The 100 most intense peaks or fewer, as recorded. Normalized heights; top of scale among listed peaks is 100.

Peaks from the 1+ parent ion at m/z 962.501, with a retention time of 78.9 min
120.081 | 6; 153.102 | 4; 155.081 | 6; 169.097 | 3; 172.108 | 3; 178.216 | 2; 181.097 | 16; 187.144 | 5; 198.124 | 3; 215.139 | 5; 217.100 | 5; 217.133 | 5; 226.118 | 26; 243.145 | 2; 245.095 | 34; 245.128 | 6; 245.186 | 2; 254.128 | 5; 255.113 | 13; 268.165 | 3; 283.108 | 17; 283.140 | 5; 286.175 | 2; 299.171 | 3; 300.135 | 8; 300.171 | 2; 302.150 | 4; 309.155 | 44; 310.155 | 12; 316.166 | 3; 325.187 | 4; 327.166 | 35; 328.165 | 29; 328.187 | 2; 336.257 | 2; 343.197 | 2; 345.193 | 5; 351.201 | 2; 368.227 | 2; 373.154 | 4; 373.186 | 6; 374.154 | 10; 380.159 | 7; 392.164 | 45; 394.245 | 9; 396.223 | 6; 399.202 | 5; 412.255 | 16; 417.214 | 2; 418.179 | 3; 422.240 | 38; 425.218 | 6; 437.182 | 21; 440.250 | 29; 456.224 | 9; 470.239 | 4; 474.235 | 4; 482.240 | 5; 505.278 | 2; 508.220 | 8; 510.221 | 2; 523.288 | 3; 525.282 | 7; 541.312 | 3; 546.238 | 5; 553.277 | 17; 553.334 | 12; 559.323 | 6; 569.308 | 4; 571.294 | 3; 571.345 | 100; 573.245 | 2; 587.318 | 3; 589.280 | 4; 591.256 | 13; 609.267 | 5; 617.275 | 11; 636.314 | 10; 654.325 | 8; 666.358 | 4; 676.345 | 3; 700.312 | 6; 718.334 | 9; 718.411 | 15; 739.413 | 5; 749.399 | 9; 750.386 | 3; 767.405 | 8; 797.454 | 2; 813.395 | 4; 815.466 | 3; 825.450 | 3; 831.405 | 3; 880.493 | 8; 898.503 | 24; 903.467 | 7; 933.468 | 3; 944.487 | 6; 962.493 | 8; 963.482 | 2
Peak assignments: [(245.19, "y_2"), (571.35, "y_6"), (718.41, "y_7"), (815.47, "y_8"), (245.10, "b_2"), (392.16, "b_3"), (546.24, "b_5"), (617.28, "b_6"), (831.41, "b_8"), (553.33, "y_6-H2O"), (797.45, "y_8-H2O"), (181.10, "b_2-CH4SO"), (328.17, "b_3-CH4SO"), (425.22, "b_4-CH4SO"), (482.24, "b_5-CH4SO"), (553.28, "b_6-CH4SO"), (654.33, "b_7-CH4SO"), (700.31, "b_7-H2O"), (767.41, "b_8-CH4SO"), (813.40, "b_8-H2O"), (217.10, "a_2"), (589.28, "a_6"), (898.50, "p-CH4SO"), (944.49, "p-H2O"), (226.12, "PGA internal"), (268.17, "ATI-H2O internal"), (286.18, "ATI internal"), (302.15, "FPG internal"), (327.17, "PGAT internal"), (343.20, "GATI internal"), (373.19, "FPGA internal"), (399.20, "PFPG internal"), (440.25, "PGATI internal"), (470.24, "PFPGA internal"), (120.08, "imm. F")]
First choice: M(+15.99)PFPGATII
Match confidence: high, 99%
Calculated monoisotopic mass: 961.4943 Da; Matched intensity: 53%; Backbone bonds with an ion: 7 of 8; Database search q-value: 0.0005; Neutral mass: 961.494 Da; Order not shown by the fragments: P4-G5

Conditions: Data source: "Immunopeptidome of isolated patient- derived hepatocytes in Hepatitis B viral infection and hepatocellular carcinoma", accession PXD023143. Derived from Homo sapiens. Note that the peptides were measured with no protease digestion. Spectra were acquired by HCD fragmentation; the instrument was Orbitrap Fusion Lumos.